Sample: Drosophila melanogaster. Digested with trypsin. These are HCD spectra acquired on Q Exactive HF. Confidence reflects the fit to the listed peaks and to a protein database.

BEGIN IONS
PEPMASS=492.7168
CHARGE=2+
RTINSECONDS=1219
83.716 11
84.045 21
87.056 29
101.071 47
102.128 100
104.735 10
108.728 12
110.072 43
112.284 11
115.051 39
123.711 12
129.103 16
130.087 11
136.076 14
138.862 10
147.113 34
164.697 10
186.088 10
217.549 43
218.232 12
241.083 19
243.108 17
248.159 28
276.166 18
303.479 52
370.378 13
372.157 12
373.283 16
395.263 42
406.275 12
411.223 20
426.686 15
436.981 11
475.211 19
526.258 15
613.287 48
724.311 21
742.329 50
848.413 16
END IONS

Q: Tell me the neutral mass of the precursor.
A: A neutral mass of 983.419 Da follows from (m/z − 1.00728) × 2.

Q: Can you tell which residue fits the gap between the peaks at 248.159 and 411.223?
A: The difference is 163.064, which corresponds to tyrosine (Y), residue mass 163.063.

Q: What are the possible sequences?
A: GGQESDYTK
Confidence: 99%

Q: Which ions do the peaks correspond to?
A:
imm E-H2O: 84.045
a2: 87.056
imm Q: 101.071
b2: 115.051
y1-H2O: 129.103
y1-NH3: 130.087
imm Y: 136.076
y1: 147.113
b3: 243.108
y2: 248.159
b4: 372.157
y3: 411.223
y7-H2O(2+): 426.686
y4: 526.258
y5: 613.287
y6-H2O: 724.311
y6: 742.329

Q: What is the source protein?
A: Putative hydroxypyruvate isomerase (Gip, P36951), residues 114 to 122.

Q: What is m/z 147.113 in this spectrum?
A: That's y1 at m/z 147.113, in other words the last residue (K), charge 1+.

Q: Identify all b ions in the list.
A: b2, b3 and b4.